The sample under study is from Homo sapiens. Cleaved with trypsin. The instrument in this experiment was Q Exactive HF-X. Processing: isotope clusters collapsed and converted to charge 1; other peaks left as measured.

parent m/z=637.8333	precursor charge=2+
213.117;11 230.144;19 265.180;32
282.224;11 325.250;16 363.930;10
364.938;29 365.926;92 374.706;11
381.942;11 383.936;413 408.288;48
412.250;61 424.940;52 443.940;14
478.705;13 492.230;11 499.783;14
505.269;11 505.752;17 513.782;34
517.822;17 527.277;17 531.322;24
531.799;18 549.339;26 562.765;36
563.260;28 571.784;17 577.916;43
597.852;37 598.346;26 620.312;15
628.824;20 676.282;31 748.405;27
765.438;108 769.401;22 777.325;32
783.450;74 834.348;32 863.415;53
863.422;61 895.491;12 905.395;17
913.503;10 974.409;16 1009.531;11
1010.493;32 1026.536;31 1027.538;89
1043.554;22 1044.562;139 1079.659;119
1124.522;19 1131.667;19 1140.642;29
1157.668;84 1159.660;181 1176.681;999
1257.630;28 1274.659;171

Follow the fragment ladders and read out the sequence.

For precursor m/z 637.8333 and charge 2+: neutral mass 1273.652 Da.

In the y series, reading runs from the C-terminus and begins at water plus a proton (19.018):
y? 265.180: +246.162 = a gap, left open
y? 412.250: +147.070 = F
y? 527.277: +115.027 = D
y? 769.401: +242.124 = possibly E + L/I, or K + N
End of the y ladder to MH+: 505.26 = a gap, left open

b ladder (N-terminus first), start = proton (1.007):
b? 325.250: +324.243 = a gap, left open
b? 748.405: +423.155 = a gap, left open
b? 863.415: +115.010 = D
b? 1010.493: +147.078 = F
b? 1124.522: +114.029 = N
Step from the final b ion to the whole peptide (MH+ - H2O): 132.13 = K(+4.03)

Across the two ladders, b 325.250 to the complement of y 769.401: 181.02 = T(+79.97)

Sequence with mass gaps: {324.243}T[Phospho]{242.124}DFNK[Label:2H(4)].

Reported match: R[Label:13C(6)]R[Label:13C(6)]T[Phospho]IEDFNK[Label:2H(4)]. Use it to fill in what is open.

Gap 324.243 -> R[Label:13C(6)]R[Label:13C(6)] (324.242)
Gap 242.124 -> IE (242.127)
Whole peptide: calculated 1273.652 Da, measured 1273.652.

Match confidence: 99%
Assigned peaks: 265.18 y2, 412.25 y3, 527.28 y4, 769.40 y6, 325.25 b2, 748.41 b5, 863.42 b6, 1010.49 b7, 505.75 b7^2, 1124.52 b8, 562.77 b8^2, 408.29 b3-H3PO4, 765.44 b6-H3PO4, 1026.54 b8-H3PO4, 513.78 b8-H3PO4^2, 628.82 prec-H2O^2, 1274.66 prec